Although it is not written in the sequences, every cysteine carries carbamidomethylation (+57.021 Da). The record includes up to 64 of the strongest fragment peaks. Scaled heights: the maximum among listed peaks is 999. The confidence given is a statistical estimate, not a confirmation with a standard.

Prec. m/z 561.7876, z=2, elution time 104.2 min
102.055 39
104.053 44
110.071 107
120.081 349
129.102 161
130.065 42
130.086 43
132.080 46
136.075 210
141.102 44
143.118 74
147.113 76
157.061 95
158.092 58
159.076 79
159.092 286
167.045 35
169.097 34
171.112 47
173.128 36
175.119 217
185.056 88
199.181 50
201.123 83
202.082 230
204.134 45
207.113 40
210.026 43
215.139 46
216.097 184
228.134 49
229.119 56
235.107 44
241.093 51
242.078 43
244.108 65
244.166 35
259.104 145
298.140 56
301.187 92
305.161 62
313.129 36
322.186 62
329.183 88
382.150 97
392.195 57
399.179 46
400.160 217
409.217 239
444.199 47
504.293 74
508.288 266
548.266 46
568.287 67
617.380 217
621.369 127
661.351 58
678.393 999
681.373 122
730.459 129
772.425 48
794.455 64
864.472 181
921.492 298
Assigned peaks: 120.08 is immonium F, 143.12 is int GL-CO, 158.09 is y1-NH3, 159.09 is immonium W, 171.11 is int GL, 175.12 is y1, 185.06 is b2-NH3, 202.08 is b2, 207.11 is int SF-CO, 235.11 is int SF, 241.09 is b3-H2O, 242.08 is b3-NH3, 244.11 is int GW, 259.10 is b3, 305.16 is y2-NH3, 322.19 is y2, 392.20 is y3-NH3, 409.22 is y3, 508.29 is y4, 621.37 is y5, 678.39 is y6, 864.47 is y7, 921.49 is y8
Interpretation: SNGWGLVSFR
P(correct): 0.99
Error: -1.0 ppm | Bond coverage: 8 of 9 | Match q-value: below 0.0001

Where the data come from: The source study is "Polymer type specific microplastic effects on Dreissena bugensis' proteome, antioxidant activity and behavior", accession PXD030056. Sample origin: Dreissena rostriformis bugensis. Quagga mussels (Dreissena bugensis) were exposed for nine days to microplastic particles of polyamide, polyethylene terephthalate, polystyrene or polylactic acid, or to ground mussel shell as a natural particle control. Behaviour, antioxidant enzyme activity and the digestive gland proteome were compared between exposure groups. Conditions of this sample: material: digestive gland. Peptides were generated by digestion with trypsin. Instrument for these spectra: Q Exactive HF-X.